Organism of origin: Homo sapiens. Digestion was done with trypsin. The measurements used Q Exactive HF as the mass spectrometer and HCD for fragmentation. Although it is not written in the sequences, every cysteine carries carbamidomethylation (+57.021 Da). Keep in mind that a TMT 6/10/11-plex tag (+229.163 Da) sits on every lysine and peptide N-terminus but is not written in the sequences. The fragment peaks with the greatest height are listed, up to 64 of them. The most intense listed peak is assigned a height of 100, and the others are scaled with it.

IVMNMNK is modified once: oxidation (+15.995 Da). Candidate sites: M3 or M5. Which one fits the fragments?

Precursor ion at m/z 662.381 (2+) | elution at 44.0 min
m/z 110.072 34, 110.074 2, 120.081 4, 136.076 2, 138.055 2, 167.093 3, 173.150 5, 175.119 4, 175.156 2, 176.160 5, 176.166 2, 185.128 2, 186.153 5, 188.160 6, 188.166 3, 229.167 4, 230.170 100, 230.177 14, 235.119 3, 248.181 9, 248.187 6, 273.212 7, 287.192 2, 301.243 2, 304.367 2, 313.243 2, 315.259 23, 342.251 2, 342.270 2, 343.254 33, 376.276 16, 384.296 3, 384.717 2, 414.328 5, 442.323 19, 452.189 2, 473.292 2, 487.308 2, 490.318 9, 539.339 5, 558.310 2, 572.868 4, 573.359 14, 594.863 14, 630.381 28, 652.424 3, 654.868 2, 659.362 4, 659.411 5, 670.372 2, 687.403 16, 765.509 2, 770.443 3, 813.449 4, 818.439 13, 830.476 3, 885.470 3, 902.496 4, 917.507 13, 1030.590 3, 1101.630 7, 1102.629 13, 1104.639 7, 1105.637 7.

ion(s): b3+ at 573.359 and b4+ at 687.403 | fits: M5 | does not fit: M3. IVMNM(ox)NK, modified at M5.

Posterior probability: 98%
Assigned peaks: 230.170 -> tag ion | 343.254 -> b1+ | 630.381 -> precursor-CH4SO++ | 315.259 -> a1+ | 442.323 -> b2+ | 376.276 -> y1+ | 687.403 -> b4+ | 573.359 -> b3+ | 818.439 -> y5-CH4SO+ | 917.507 -> y6-CH4SO+ | 490.318 -> y2+ | 414.328 -> a2+ | 659.411 -> a4+ | 770.443 -> b5-CH4SO+ | 473.292 -> y2-NH3+